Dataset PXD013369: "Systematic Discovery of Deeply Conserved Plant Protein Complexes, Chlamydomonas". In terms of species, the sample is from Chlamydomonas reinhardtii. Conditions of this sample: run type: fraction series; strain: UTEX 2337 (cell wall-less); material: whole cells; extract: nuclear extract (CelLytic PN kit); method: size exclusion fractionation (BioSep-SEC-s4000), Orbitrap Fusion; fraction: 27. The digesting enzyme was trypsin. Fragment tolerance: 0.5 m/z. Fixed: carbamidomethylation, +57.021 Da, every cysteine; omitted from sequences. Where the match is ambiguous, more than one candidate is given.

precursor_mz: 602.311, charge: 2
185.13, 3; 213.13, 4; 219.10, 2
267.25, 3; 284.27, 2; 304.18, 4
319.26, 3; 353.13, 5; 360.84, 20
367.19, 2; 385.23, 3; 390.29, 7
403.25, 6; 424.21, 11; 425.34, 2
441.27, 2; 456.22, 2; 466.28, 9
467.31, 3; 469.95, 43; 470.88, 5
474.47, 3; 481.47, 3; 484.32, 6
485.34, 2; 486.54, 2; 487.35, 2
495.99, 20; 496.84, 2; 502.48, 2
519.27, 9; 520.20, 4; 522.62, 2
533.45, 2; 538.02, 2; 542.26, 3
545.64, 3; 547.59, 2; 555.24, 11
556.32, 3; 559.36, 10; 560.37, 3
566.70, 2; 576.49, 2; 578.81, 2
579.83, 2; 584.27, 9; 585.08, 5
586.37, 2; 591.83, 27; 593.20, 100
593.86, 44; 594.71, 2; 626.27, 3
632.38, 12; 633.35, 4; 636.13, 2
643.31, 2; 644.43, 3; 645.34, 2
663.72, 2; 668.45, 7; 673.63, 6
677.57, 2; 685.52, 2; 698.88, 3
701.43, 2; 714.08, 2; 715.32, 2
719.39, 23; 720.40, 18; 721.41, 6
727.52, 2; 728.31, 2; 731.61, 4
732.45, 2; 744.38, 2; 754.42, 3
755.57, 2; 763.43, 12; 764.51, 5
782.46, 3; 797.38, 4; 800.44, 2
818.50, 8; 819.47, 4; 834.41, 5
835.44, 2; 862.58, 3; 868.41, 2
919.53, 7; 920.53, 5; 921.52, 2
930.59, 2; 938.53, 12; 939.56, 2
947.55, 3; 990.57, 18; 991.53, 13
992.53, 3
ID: QQLAMLEASGR, 99%
Mods: none
Calculated mass: 1202.6078 Da
Matched intensity: 31%
Residues whose order the peaks leave open: S9-R11
Labelled peaks: 319.26 [y3]; 353.13 [b3-NH3]; 390.29 [y4]; 424.21 [b4-NH3]; 425.34 [b4-NH3 isotope]; 441.27 [b4]; 519.27 [y5]; 555.24 [b5-NH3]; 556.32 [b5-NH3 isotope]; 593.20 [prec-H2O^2]; 632.38 [y6]; 633.35 [y6 isotope]; 668.45 [b6-NH3]; 685.52 [b6]; 763.43 [y7]; 764.51 [y7 isotope]; 797.38 [b7-NH3]; 834.41 [y8]; 835.44 [y8 isotope]; 947.55 [y9]